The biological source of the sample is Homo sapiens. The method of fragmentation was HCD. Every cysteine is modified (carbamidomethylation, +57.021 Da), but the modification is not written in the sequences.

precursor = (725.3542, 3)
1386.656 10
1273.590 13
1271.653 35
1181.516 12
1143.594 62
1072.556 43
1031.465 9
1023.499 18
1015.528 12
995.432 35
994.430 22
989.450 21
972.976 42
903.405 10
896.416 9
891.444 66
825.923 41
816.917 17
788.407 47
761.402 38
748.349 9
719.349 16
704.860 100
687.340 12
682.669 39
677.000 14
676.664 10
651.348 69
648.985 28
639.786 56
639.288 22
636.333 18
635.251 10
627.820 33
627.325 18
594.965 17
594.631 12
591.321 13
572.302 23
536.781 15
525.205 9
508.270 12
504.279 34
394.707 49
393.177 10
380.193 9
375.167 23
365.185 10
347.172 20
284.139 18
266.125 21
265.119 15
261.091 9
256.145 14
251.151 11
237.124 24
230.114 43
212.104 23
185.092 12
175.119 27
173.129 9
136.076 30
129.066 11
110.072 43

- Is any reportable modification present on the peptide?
  No.

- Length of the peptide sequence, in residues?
  20 residues in total.

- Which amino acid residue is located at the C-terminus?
  Arginine, i.e. R.

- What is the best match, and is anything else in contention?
  GATYMEIHQAGGGIHFTVER
Estimated confidence: confident
Alternatives: n/a

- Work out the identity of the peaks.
  Imm-H 110.072
b2+ 129.066
Imm-Y 136.076
y1+ 175.119
b3-H2O+ 212.104
b3+ 230.114
internal TY-CO 237.124
internal IH 251.151
internal ME 261.091
internal TY 265.119
internal HQ 266.125
a4+ 365.185
b4-H2O+ 375.167
internal EIH 380.193
b4+ 393.177
y6++ 394.707
y4+ 504.279
y9++ 508.270
internal TYME 525.205
y10++ 536.781
y11++ 572.302
y12-H2O++ 627.325
y12-NH3++ 627.820
b6-H2O+ 635.251
y12++ 636.333
y17+++ 648.985
y5+ 651.348
y18+++ 682.669
y13++ 704.860
parent-H2O+++ 719.349
y14++ 761.402
y6+ 788.407
y15-H2O++ 816.917
y15++ 825.923
y16++ 891.444
b8+ 903.405
y17++ 972.976
y9+ 1015.528
y18++ 1023.499
b9+ 1031.465
y10+ 1072.556
y11+ 1143.594
y12+ 1271.653
b14+ 1386.656